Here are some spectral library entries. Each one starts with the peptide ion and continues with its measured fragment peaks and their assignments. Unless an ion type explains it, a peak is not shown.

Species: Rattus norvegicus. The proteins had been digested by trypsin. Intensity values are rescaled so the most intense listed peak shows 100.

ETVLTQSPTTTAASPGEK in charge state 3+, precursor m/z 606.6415
m/z 101.071 I 41 = imm(Q)
m/z 102.055 I 18 = a1
m/z 129.102 I 49 = y1-H2O
m/z 130.086 I 27 = y1-NH3
m/z 147.112 I 49 = y1
m/z 203.102 I 18 = a2
m/z 212.102 I 9 = internal AAS-H2O
m/z 213.086 I 48 = b2-H2O
m/z 230.113 I 29 = internal AAS
m/z 231.097 I 19 = b2
m/z 256.128 I 11 = internal ASP
m/z 258.144 I 12 = y2-H2O
m/z 284.124 I 26 = internal PGE
m/z 312.154 I 38 = b3-H2O
m/z 317.144 I 14 = internal TQS
m/z 330.165 I 13 = b3
m/z 333.176 I 13 = y3
m/z 412.217 I 12 = y4-H2O
m/z 430.228 I 100 = y4
m/z 517.260 I 24 = y5
m/z 588.296 I 27 = y6
m/z 659.334 I 32 = y7
m/z 760.379 I 12 = y8
m/z 861.424 I 14 = y9
Estimated probability: 0.99